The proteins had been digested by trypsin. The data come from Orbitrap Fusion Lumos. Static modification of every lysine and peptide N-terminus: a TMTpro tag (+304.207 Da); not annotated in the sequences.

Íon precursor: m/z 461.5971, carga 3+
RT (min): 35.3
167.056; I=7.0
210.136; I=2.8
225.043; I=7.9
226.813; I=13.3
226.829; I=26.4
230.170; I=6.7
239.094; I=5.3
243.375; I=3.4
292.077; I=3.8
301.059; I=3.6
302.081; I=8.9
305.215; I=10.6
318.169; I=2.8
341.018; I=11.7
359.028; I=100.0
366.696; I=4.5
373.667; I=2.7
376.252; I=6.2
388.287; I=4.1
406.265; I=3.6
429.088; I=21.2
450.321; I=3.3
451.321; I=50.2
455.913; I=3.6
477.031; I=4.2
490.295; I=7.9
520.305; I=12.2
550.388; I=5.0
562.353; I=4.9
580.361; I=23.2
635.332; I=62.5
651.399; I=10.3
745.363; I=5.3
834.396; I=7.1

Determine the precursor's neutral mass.
1381.769 Da, i.e. (m/z − 1.00728) × 3.

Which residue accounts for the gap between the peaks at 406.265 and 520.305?
Peak-to-peak difference 114.040; matches asparagine (N), residue mass 114.043.

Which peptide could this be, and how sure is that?
TNDPAEK (99%)

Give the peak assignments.
305.22 [cleaved tag]; 406.27 [b1]; 451.32 [y1]; 520.31 [b2]; 562.35 [y2-H2O]; 580.36 [y2]; 635.33 [b3]; 651.40 [y3]